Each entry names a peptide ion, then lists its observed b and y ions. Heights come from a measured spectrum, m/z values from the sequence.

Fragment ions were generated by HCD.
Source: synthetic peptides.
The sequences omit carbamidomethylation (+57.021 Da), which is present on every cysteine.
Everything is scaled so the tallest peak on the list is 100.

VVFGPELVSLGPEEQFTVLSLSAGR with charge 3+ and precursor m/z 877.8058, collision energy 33
175.119|8% (y1)
199.144|15% (b2)
232.140|9% (y2)
303.178|17% (y3)
346.213|3% (b3)
390.210|40% (y4)
403.234|4% (b4)
503.294|29% (y5)
590.326|84% (y6)
629.329|6% (b6)
703.410|100% (y7)
742.413|32% (b7)
767.399|4% (y14(2+))
795.910|2% (y15(2+))
802.478|46% (y8)
841.482|24% (b8)
903.526|91% (y9)
928.514|5% (b9)
1041.598|9% (b10)
1050.594|59% (y10)
1098.619|9% (b11)
1178.653|22% (y11)
1307.695|12% (y12)
1324.715|2% (b13)
1436.738|4% (y13)
1453.757|3% (b14)
1533.791|5% (y14)
1581.816|2% (b15)
1590.812|7% (y15)
1703.896|1% (y16)
1790.928|2% (y17)

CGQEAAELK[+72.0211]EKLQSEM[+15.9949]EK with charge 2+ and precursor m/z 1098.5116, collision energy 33
147.113|27% (y1)
346.118|8% (b3)
1337.662|100% (y10)
1450.746|66% (y11)
1579.788|30% (y12)

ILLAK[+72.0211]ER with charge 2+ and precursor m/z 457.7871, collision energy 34
175.119|15% (y1)
227.175|20% (b2)
304.162|3% (y2)
340.259|1% (b3)
344.703|2% (y5(2+))
504.278|12% (y3)
575.315|43% (y4)
688.399|100% (y5)
801.483|27% (y6)